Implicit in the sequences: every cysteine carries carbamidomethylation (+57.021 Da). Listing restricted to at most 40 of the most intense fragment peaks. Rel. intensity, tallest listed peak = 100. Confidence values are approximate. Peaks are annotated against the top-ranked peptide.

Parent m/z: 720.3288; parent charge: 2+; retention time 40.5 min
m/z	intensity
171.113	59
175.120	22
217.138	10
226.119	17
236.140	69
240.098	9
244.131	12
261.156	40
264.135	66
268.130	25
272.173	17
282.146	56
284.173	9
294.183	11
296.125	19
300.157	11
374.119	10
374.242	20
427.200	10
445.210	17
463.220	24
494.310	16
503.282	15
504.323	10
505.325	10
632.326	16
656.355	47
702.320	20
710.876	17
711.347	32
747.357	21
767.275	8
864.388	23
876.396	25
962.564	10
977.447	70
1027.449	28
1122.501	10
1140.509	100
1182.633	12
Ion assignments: y2-NH3+ at 244.131, y2+ at 261.156, b2-H2O+ at 282.146, b2+ at 300.157, int. EDE at 374.119, y3+ at 374.242, b3-H2O+ at 445.210, b3+ at 463.220, y4+ at 503.282, y5+ at 632.326, y6+ at 747.357, y7+ at 876.396, y8+ at 977.447, y9-H2O+ at 1122.501, y9+ at 1140.509
Best candidate: (ac)-EKYTEDEELNK
Assignment confidence: 0.80
Alternative assignments: EK(ac)YTEDEELNK (confidence 0.05)
Same sequence; the site is what is uncertain.

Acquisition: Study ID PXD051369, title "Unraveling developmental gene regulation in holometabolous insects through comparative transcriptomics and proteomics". This one is from Bombyx mori. Sample details: material: whole animal; time: pupa, day 3 post-pupation; stage: pupa. The protease here was trypsin. Instrument used: Orbitrap Exploris 480. Fragmentation used: HCD.